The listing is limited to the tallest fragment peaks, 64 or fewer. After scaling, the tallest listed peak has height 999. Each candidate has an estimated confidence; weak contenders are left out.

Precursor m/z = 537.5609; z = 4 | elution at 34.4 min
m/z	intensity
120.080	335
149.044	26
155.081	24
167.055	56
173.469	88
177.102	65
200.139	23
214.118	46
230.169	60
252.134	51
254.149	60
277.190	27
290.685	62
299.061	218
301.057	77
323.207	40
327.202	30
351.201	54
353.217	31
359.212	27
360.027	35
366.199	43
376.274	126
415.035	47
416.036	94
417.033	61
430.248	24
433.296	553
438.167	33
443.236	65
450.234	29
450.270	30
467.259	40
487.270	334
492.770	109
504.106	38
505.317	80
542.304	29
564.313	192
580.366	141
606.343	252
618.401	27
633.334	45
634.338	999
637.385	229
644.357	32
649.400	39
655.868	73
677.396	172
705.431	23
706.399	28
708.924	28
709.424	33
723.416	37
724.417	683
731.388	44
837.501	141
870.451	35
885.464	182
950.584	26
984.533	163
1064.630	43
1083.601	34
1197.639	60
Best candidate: [+229.1629]-EAGFPPGVVNIISGFGK[+229.1629] (secure)
PTMs: a TMT 6/10/11-plex tag on the N-terminus and a TMT 6/10/11-plex tag on K17
Precursor mass error: -2.2 ppm
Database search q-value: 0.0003
Source protein: aldehyde dehydrogenase (NAD(+)) (CTHT_0006570, G0RYG1)
Precursor neutral mass: 2146.214 Da
Residues whose order the peaks leave open: P6-G7
Fragment matches:
120.080	335	imm(F)
149.044	26	none
155.081	24	internal PG
167.055	56	none
173.469	88	none
177.102	65	none
200.139	23	none
214.118	46	internal VN
230.169	60	cleaved tag
252.134	51	internal PPG
254.149	60	internal PGV
277.190	27	none
290.685	62	y3^2
299.061	218	none
301.057	77	none
323.207	40	none
327.202	30	internal VNI
351.201	54	internal PPGV
353.217	31	internal PGVV
359.212	27	b1
360.027	35	none
366.199	43	none
376.274	126	y1
415.035	47	none
416.036	94	none
417.033	61	none
430.248	24	b2
433.296	553	y2
438.167	33	none
443.236	65	none
450.234	29	none
450.270	30	internal PPGVV
467.259	40	internal PGVVN
487.270	334	b3
492.770	109	none
504.106	38	none
505.317	80	none
542.304	29	none
564.313	192	internal PPGVVN
580.366	141	y3
606.343	252	a4
618.401	27	none
633.334	45	none
634.338	999	b4
637.385	229	y4
644.357	32	none
649.400	39	none
655.868	73	none
677.396	172	none
705.431	23	none
706.399	28	none
708.924	28	y12^2
709.424	33	y12^2 M+1
723.416	37	none
724.417	683	y5
731.388	44	b5
837.501	141	y6
870.451	35	none
885.464	182	b7
950.584	26	y7
984.533	163	b8
1064.630	43	y8
1083.601	34	b9
1197.639	60	b10

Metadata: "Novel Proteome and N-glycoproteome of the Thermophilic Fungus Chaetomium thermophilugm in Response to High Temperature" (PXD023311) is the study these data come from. The specimen is from Thermochaetoides thermophila. Conditions of this sample: strain: CGMCC 3.17990; material: mycelium; medium: CCM medium; time: 3 days growth; temperature: 30, 50 and 55 °C mixed in one TMT set; fraction: 6. Digest: trypsin. MS/MS on Q Exactive Plus, fragmentation by HCD.